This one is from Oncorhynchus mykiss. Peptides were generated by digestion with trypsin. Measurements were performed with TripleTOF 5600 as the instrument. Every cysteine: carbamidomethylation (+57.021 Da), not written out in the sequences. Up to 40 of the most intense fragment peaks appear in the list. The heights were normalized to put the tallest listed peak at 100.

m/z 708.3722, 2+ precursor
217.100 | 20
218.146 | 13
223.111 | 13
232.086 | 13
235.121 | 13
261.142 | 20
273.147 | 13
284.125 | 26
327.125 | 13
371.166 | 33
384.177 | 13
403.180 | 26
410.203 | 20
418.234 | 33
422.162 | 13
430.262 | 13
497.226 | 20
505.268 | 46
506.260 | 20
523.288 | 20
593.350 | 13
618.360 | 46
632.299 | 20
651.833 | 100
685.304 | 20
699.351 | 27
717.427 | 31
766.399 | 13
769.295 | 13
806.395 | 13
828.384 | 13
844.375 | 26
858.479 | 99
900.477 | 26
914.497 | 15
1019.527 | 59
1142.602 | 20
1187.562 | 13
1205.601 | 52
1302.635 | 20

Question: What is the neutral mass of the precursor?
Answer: 1414.730 Da, which is the difference m/z − 1.00728 multiplied by 2.

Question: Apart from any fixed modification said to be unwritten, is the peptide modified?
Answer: No, there is none to report.

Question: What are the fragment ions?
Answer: y2 at 218.146; y4 at 418.234; y5 at 505.268; y7 at 717.427; y10 at 1019.527; y12 at 1205.601; y13 at 1302.635; y13^2 at 651.833; y9-H2O at 914.497; internal-PGE at 284.125

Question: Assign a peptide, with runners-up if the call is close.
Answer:
#1 IPGESSQVLSEAAK [99%]

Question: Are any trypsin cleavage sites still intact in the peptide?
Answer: Zero.

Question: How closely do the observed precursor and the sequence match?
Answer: We calculate m/z 708.3725, so the error is -0.4 ppm.